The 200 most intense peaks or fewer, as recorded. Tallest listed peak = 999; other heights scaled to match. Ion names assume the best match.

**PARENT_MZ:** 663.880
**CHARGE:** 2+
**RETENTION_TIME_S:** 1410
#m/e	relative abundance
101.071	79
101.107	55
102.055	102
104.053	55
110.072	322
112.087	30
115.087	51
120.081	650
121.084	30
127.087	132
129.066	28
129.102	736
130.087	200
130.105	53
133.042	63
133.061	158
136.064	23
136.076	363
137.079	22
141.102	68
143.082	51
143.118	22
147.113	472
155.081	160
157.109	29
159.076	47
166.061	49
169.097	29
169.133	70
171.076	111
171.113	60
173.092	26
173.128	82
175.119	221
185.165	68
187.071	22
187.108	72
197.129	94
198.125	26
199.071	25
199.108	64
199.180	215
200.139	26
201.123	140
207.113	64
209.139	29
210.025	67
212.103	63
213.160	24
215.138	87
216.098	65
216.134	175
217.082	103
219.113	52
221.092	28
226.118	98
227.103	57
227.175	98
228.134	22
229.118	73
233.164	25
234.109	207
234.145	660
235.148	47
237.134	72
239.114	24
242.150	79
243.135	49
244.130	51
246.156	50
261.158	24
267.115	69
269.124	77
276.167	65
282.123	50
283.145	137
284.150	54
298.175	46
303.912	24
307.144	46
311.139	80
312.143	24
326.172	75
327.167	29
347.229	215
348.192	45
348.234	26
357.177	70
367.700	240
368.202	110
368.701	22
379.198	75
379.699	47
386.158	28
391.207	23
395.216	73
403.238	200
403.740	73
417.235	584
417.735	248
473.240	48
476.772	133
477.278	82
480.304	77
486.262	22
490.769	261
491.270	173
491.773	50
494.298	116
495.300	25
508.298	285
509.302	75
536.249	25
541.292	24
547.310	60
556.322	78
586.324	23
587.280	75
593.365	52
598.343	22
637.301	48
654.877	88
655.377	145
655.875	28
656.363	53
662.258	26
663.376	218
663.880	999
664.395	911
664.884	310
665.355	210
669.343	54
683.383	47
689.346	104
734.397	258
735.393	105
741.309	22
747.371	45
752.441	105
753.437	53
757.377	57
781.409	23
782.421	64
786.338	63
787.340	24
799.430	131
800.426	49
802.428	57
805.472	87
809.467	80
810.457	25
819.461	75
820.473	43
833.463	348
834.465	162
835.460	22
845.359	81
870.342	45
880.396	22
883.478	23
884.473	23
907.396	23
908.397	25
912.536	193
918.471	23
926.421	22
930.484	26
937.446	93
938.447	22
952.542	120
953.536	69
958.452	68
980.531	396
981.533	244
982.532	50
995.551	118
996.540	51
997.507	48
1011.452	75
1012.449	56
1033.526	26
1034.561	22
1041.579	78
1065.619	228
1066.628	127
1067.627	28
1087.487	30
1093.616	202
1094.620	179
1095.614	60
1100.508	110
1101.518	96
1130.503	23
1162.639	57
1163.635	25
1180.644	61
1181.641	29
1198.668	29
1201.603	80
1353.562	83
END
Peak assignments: 147.113 -> y1, 234.145 -> y2, 347.229 -> y3, 494.298 -> y4, 593.365 -> y5, 819.461 -> y7, 395.216 -> b3, 508.298 -> b4, 734.397 -> b6, 367.700 -> b6++, 833.463 -> b7, 417.235 -> b7++, 980.531 -> b8, 490.769 -> b8++, 1093.616 -> b9, 547.310 -> b9++, 1180.644 -> b10, 129.102 -> y1-H2O, 130.087 -> y1-NH3, 216.134 -> y2-H2O, 802.428 -> y7-NH3, 1162.639 -> b10-H2O, 480.304 -> a4, 805.472 -> a7, 952.542 -> a8, 1065.619 -> a9, 654.877 -> precursor-H2O++, 663.880 -> precursor++, 173.128 -> int. LS-CO, 199.108 -> int. PE-CO, 201.123 -> int. LS, 227.103 -> int. PE, 229.118 -> int. EV, 233.164 -> int. FL-CO, 239.114 -> int. TH, 261.158 -> int. FL, 326.172 -> int. PEV, 348.192 -> int. FLS, 473.240 -> int. PEVF, 586.324 -> int. PEVFL, 101.107 -> K immonium, 102.055 -> E immonium, 110.072 -> H immonium, 112.087 -> R-NH3 immonium, 120.081 -> F immonium, 121.084 -> F immonium isotope, 130.105 -> y1-H2O isotope, 235.148 -> y2 isotope, 348.234 -> y3 isotope, 368.202 -> b6++ isotope, 368.701 -> b6++ 2nd isotope, 417.735 -> b7++ isotope, 491.270 -> b8++ isotope, 491.773 -> b8++ 2nd isotope, 495.300 -> y4 isotope, 509.302 -> b4 isotope, 834.465 -> b7 isotope, 981.533 -> b8 isotope, 982.532 -> b8 2nd isotope, 1066.628 -> a9 isotope, 1067.627 -> a9 2nd isotope, 1094.620 -> b9 isotope, 1095.614 -> b9 2nd isotope, 1163.635 -> b10-H2O isotope, 1181.641 -> b10 isotope
Rank 1: RTHLPEVFLSK
Confidence: 99%
Modified residues: none; Elemental formula: C61H99N17O16; Matched intensity: 51%; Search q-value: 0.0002; Taxon: Homo sapiens; Precursor neutral mass: 1325.745 Da; Stretches of unproven order: R1-H3, P5-E6

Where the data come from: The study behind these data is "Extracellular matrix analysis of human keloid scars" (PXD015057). Derived from Homo sapiens. Sample conditions: material: dermis (de-epithelialized skin); extract: 0.5 M sodium chloride (loosely bound ECM fraction). Enzyme: trypsin. Acquisition instrument: Q Exactive.